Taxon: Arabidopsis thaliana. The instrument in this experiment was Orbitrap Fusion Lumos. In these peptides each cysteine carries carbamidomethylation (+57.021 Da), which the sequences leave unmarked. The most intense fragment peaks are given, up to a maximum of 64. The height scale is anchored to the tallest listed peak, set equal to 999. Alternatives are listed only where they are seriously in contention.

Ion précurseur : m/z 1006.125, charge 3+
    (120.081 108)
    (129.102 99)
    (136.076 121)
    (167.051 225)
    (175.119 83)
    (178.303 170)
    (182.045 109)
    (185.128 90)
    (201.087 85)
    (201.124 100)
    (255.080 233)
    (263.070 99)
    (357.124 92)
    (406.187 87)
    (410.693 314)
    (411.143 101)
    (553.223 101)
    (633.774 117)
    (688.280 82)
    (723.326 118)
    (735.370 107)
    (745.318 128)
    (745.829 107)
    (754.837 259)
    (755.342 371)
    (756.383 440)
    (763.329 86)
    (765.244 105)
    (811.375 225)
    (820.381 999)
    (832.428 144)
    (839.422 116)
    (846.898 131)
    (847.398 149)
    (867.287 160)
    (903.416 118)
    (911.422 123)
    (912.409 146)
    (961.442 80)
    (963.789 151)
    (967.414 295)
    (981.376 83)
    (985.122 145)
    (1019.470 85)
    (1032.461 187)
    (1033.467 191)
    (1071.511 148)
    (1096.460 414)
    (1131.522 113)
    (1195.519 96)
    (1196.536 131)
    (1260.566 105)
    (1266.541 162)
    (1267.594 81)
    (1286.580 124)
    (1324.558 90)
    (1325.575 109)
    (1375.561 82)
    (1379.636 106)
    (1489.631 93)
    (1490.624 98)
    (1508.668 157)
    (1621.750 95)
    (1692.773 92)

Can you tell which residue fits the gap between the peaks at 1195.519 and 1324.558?
They sit 129.039 apart, and that matches glutamate (E) (residue mass 129.043).

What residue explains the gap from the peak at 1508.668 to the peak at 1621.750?
With a residue mass of 113.084, leucine or isoleucine (L/I) matches the gap of 113.082.

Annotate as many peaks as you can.
175.119 -> y1 +R; 406.187 -> y3 +AC; 553.223 -> y4 +M(+15.99); 723.326 -> y6 +GL; 820.381 -> y7 +P; 410.693 -> y7(2+); 967.414 -> y8 +M(+15.99); 1096.460 -> y9 +E; 1195.519 -> y10 +V; 1324.558 -> y11 +E; 263.070 -> b2 +DM(+15.99); 1266.541 -> b11; 633.774 -> b11(2+); 1379.636 -> b12 +L; 1508.668 -> b13 +E; 754.837 -> b13(2+); 1621.750 -> b14 +L; 811.375 -> b14(2+); 1692.773 -> b15 +A; 846.898 -> b15(2+); 911.422 -> b16(2+) +E; 756.383 -> y7-CH4SO; 903.416 -> y8-CH4SO; 1032.461 -> y9-CH4SO; 1131.522 -> y10-CH4SO; 1260.566 -> y11-CH4SO; 745.829 -> b13-H2O(2+); 185.128 -> LA internal; 201.087 -> AE internal; 120.081 -> imm(F); 755.342 -> b13(2+) isotope; 847.398 -> b15(2+) isotope; 1033.467 -> y9-CH4SO isotope; 1196.536 -> y10 isotope; 1325.575 -> y11 isotope

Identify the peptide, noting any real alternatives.
DM(+15.99)SQADFGRLELELAEVEM(+15.99)PGLM(+15.99)ACR (confidence 0.99)